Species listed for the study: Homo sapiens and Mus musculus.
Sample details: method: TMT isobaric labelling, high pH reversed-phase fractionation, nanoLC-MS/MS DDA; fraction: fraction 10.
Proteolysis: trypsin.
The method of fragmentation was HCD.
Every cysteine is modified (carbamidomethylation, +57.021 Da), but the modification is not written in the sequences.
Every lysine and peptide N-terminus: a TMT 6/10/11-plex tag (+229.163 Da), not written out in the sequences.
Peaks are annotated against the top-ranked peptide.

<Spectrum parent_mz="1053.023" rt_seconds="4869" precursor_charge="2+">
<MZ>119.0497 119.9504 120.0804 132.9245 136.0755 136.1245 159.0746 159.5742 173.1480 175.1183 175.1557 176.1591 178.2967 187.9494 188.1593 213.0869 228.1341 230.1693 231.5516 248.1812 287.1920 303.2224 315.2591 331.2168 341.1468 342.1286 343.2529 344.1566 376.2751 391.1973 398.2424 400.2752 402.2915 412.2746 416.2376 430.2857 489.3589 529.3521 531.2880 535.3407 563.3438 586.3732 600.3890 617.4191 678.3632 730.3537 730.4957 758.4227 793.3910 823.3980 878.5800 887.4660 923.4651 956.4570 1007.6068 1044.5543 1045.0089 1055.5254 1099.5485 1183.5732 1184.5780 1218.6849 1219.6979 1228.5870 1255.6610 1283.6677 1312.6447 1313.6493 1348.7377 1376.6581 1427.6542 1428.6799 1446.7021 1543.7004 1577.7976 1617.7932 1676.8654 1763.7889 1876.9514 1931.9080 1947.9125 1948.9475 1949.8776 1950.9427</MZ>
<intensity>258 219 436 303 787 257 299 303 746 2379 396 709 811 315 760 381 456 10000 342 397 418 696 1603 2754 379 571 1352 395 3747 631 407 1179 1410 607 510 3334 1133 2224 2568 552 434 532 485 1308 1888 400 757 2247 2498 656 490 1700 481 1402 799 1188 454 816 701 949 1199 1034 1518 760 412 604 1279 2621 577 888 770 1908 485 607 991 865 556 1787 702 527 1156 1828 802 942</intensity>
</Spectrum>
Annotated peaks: y_1 +R = 175.1183 | y_5 = 531.2880 | y_7 +YE = 823.3980 | y_11 = 1312.6447 | y_12 +D = 1427.6542 | b_1 +L = 343.2529 | b_2 +G = 400.2752 | b_3 +Y = 563.3438 | b_4 +D = 678.3632 | b_5 +D = 793.3910 | b_6 +Y = 956.4570 | b_7 +V = 1055.5254 | b_8 +Q = 1183.5732 | y_3-NH3 = 344.1566 | b_10-NH3 = 1428.6799 | a_1 = 315.2591 | a_3 = 535.3407 | int(GLG) = 228.1341 | int(YVQ) = 391.1973 | imm Y = 136.0755 | cleaved tag = 230.1693 | b_8 iso1 = 1184.5780
Interpretation: LGYDDYVQVYEGLGER
Match confidence: near certain
Other contenders: none in contention
Molecular formula: C92[13C]4H142N21[15N]O31
Theoretical neutral mass: 2104.0316 Da
Backbone bonds with an ion: 11 of 15
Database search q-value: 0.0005
Observed mass: 2104.031 Da